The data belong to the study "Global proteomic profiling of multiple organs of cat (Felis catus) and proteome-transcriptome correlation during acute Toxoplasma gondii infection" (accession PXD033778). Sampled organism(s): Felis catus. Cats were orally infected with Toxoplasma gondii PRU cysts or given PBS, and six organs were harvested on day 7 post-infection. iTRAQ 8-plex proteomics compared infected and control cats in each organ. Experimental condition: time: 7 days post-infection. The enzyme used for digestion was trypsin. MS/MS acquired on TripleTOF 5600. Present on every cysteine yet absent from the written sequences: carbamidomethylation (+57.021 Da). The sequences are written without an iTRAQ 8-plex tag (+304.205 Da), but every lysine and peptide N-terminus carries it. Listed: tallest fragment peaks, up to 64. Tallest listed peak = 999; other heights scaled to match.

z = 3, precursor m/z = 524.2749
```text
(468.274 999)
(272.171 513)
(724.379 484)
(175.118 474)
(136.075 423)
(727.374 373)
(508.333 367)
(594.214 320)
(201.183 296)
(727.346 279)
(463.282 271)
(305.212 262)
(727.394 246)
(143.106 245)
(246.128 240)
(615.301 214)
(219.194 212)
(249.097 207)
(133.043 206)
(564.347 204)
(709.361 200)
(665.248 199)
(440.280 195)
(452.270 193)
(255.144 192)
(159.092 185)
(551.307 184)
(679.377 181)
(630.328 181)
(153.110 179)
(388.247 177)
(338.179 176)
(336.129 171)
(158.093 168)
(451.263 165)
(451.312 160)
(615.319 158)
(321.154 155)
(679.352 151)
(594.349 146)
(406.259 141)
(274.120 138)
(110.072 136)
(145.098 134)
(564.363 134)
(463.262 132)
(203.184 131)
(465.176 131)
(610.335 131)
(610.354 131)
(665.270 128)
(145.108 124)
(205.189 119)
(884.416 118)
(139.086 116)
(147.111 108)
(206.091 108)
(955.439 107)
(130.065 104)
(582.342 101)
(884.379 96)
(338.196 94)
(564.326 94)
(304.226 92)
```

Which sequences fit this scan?
TGFSFPTQEPR - 0.99

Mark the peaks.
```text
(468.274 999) unassigned
(272.171 513) y(2)
(724.379 484) unassigned
(175.118 474) y(1)
(136.075 423) unassigned
(727.374 373) y(6)
(508.333 367) unassigned
(594.214 320) unassigned
(201.183 296) unassigned
(727.346 279) unassigned
(463.282 271) b(2)
(305.212 262) tag ion
(727.394 246) unassigned
(143.106 245) unassigned
(246.128 240) unassigned
(615.301 214) unassigned
(219.194 212) unassigned
(249.097 207) unassigned
(133.043 206) unassigned
(564.347 204) unassigned
(709.361 200) y(6)-H2O
(665.248 199) unassigned
(440.280 195) unassigned
(452.270 193) unassigned
(255.144 192) y(2)-NH3
(159.092 185) unassigned
(551.307 184) unassigned
(679.377 181) b(4)-H2O
(630.328 181) y(5)
(153.110 179) unassigned
(388.247 177) unassigned
(338.179 176) unassigned
(336.129 171) unassigned
(158.093 168) y(1)-NH3
(451.263 165) unassigned
(451.312 160) unassigned
(615.319 158) unassigned
(321.154 155) unassigned
(679.352 151) unassigned
(594.349 146) unassigned
(406.259 141) b(1)
(274.120 138) unassigned
(110.072 136) unassigned
(145.098 134) unassigned
(564.363 134) unassigned
(463.262 132) unassigned
(203.184 131) unassigned
(465.176 131) unassigned
(610.335 131) unassigned
(610.354 131) b(3)
(665.270 128) unassigned
(145.108 124) unassigned
(205.189 119) unassigned
(884.416 118) unassigned
(139.086 116) unassigned
(147.111 108) unassigned
(206.091 108) unassigned
(955.439 107) unassigned
(130.065 104) unassigned
(582.342 101) unassigned
(884.379 96) unassigned
(338.196 94) unassigned
(564.326 94) unassigned
(304.226 92) unassigned
```
Likely interfering peptide: YM[Oxidation]ACCLLYR, 3+, precursor 523.92. Ions: y(3) 451.263, y(4) 564.347, y(5) 724.379, y(6) 884.416